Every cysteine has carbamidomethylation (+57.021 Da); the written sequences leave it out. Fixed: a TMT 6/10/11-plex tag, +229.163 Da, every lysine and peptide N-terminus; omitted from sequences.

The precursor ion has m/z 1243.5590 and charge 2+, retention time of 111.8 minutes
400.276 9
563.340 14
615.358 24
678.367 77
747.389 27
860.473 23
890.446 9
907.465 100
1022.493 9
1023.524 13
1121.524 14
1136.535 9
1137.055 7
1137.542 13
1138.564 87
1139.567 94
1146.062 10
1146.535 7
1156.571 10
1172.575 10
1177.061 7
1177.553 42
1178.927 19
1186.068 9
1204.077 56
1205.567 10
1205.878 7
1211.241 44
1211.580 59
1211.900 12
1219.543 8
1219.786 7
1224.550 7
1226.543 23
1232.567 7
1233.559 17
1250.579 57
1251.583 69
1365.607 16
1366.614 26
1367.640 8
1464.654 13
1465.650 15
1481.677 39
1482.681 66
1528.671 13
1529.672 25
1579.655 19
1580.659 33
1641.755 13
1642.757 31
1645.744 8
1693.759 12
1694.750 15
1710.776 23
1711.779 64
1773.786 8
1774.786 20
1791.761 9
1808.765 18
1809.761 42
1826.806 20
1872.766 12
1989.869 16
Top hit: GLYDS(ph)LYDNNDYENLNVR, 0.99
Modified residues: phosphorylation on S5
Theoretical neutral mass: 2485.1002 Da
Precursor error: +1.3 ppm
Backbone bonds with an ion: 11 of 17
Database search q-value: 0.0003
From protein: Nucleoporin NUP313, putative (PF3D7_1446500, Q8IL08)
Organism: Plasmodium falciparum
Matched peaks: b2 400.276, b3 563.340, y5 615.358, b4 678.367, b5-H3PO4 747.389, b6-H3PO4 860.473, y7-NH3 890.446, y7 907.465, y8 1022.493, b7 1121.524, y9 1136.535, b8-H3PO4 1138.564, b8-H3PO4+i 1139.567, y10-H2O 1232.567, y10-NH3 1233.559, y10 1250.579, y10+i 1251.583, y11 1365.607, y11+i 1366.614, b11-H3PO4 1481.677, b11-H3PO4+i 1482.681, y12 1528.671, b11 1579.655, b11+i 1580.659, y13 1641.755, y14-H3PO4 1710.776, b13-H3PO4 1773.786, y14 1808.765

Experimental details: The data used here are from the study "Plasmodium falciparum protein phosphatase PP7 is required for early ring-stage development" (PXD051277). The specimen is from Plasmodium falciparum 3D7. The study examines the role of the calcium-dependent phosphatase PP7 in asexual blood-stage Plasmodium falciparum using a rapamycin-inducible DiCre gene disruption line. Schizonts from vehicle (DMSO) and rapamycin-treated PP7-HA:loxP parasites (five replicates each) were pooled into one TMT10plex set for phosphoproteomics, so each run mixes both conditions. Conditions of this sample: strain: 3D7 DiCre PP7-HA:loxP; material: schizonts (saponin-lysed parasite pellet); medium: RPMI 1640 with Albumax II in human erythrocytes; extract: SMOAC phosphopeptide enrichment, basic reversed-phase fractionation; tmt channels: vehicle (DMSO) vs rapamycin-induced PP7 disruption, 5 each; fraction: fraction 4. Proteolysis: trypsin. Instrument used: Orbitrap Eclipse. Fragmentation used: CID.